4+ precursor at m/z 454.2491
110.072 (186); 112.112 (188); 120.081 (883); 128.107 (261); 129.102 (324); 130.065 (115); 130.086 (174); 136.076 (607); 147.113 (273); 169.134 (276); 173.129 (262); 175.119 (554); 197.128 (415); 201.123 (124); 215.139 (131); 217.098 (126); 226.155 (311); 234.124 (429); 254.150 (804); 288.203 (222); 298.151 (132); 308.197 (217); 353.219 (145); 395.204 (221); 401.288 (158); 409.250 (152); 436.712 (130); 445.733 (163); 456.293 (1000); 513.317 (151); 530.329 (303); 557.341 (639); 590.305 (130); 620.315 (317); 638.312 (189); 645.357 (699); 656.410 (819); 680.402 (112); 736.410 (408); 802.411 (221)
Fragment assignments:
y1 +R 175.12
y6 736.41
b2 +[Delta:H(2)C(2)]-RD 298.15
b3 +P 395.20
b5 +PQ 620.32
immonium H 110.07
immonium Y 136.08
Leading candidate: [Delta:H(2)C(2)]-RDPPQYPVVPVHLDR, probability 0.40 / another sequence or form, probability 0.60
Measured neutral mass: 1812.967 Da

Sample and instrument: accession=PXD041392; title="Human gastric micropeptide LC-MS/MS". The origin of the sample is Homo sapiens. The sample: extract: 3-10 kDa ultrafiltration fraction. Digestion protease: trypsin. The spectra come from Orbitrap Fusion Lumos, and fragmentation was by HCD.